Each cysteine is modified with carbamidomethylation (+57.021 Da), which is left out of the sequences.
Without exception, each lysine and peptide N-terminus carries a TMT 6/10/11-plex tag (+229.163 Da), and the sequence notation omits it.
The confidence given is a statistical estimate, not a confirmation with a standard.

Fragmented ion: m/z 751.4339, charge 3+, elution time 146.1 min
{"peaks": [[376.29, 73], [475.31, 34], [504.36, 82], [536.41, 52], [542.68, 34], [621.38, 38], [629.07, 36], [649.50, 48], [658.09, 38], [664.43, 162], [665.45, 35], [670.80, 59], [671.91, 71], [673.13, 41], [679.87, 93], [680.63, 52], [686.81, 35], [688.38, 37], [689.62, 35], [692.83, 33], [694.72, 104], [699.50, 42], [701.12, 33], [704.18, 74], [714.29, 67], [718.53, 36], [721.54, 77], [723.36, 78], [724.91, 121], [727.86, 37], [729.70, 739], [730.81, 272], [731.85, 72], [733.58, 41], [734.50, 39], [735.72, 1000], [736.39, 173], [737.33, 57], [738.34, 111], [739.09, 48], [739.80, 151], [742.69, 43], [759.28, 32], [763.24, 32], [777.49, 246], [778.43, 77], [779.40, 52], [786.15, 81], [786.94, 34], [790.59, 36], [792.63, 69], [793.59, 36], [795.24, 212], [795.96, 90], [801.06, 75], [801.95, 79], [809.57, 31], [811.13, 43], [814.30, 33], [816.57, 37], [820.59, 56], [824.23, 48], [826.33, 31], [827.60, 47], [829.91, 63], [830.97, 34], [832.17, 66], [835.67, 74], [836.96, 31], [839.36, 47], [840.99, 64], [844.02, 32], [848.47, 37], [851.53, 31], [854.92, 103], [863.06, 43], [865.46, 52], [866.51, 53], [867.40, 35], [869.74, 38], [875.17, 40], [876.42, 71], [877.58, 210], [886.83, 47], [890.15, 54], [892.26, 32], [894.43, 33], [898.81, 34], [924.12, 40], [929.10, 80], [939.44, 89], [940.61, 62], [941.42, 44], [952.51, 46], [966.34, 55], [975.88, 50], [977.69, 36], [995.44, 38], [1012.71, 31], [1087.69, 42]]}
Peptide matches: {"WLLQGIFSTTVLCQK": "90%"}
Chemical formula: C99[13C]8H172N22[15N]2O26S | Calculated monoisotopic mass: 2251.2804 Da | Explained intensity: 27% | Cleavages seen: 7 of 14 | Taxon: Homo sapiens | Order taken from the database: W1-G5, I6-F7, S8-T9, T10-V11
Matched peaks: y1 +K 376.29 | y2 +Q 504.36 | y3 +C 664.43 | y4 +L 777.49 | y6 +TV 977.69 | b5 827.60 | b7 +IF 1087.69 | b11^2 738.34 | b12^2 +L 795.24 | b14^2 +CQ 939.44 | b10-H2O^2 679.87 | b11-H2O^2 729.70 | b12-H2O^2 786.15 | y3+i 665.45 | y4+i 778.43

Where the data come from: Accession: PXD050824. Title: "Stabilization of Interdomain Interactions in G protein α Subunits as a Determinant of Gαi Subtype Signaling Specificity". This sample is of Homo sapiens origin. Proteolysis: trypsin. Acquired on Orbitrap Fusion with CID. Fragment m/z values are accurate only to about 0.5.